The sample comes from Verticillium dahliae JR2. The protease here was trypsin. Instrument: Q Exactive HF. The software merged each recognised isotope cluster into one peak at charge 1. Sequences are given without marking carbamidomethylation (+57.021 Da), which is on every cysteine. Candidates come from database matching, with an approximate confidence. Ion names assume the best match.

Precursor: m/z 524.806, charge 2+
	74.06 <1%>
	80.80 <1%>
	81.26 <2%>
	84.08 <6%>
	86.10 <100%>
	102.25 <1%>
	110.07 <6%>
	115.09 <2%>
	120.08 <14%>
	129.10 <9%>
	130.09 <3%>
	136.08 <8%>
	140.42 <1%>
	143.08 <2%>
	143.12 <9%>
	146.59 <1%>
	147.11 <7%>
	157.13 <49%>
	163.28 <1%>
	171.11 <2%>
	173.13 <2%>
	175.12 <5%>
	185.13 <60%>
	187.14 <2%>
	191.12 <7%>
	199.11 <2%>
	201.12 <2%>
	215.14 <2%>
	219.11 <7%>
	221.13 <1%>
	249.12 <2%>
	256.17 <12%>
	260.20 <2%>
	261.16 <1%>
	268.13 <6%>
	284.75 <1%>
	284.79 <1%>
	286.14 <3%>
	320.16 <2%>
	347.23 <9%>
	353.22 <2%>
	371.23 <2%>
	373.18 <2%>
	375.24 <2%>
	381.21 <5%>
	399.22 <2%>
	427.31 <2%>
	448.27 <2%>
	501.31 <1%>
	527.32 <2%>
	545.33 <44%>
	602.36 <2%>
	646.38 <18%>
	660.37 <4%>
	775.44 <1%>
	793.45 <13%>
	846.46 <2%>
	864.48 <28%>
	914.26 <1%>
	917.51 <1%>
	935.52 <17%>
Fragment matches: 147.11 [y1 +K], 260.20 [y2 +I], 347.23 [y3 +S], 448.27 [y4 +T], 545.33 [y5 +P], 646.38 [y6 +T], 793.45 [y7 +F], 864.48 [y8 +A], 935.52 [y9 +A], 185.13 [b2 +IA], 256.17 [b3 +A], 129.10 [y1-H2O], 130.09 [y1-NH3], 527.32 [y5-H2O], 775.44 [y7-H2O], 917.51 [y9-H2O], 157.13 [a2], 115.09 [int. AA-CO], 143.08 [int. AA], 171.11 [int. TP-CO], 173.13 [int. SI-CO], 191.12 [int. AF-CO], 199.11 [int. TP], 201.12 [int. SI], 219.11 [int. AF], 221.13 [int. FT-CO], 249.12 [int. FT], 268.13 [int. PTS-H2O], 286.14 [int. PTS], 320.16 [int. AFT], 399.22 [int. PTSI], 74.06 [immonium T], 84.08 [immonium K-NH3], 86.10 [immonium L/I], 120.08 [immonium F]
Match: IAAFTPTSIK (confidence 99%)
Modifications: none
Molecular formula: C49H81N11O14
Matched intensity: 87%
Backbone bonds with an ion: 9 of 9
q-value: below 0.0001
Stretches of unproven order: none